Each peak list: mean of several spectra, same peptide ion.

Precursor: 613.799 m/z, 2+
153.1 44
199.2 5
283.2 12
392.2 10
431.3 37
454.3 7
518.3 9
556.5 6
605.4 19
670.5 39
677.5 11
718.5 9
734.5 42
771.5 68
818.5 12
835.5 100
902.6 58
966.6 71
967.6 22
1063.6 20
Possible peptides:
1. YPMTGM[Oxidation]VLNGK 0.99
Formula: C53H87N13O16S2; Calculated mass: 1225.5835 Da; Explained intensity: 54%; Order not shown by the fragments: M6-V7, L8-K11
Peak assignments: 431.3 = y4 | 677.5 = y6 | 734.5 = y7 | 835.5 = y8 | 966.6 = y9 | 1063.6 = y10 | 392.2 = b3 | 818.5 = y8-NH3 | 967.6 = y9 iso1

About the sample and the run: Derived from Zea mays. Fragmentation | HCD. MS2 resolution: low (0.5 m/z tolerance).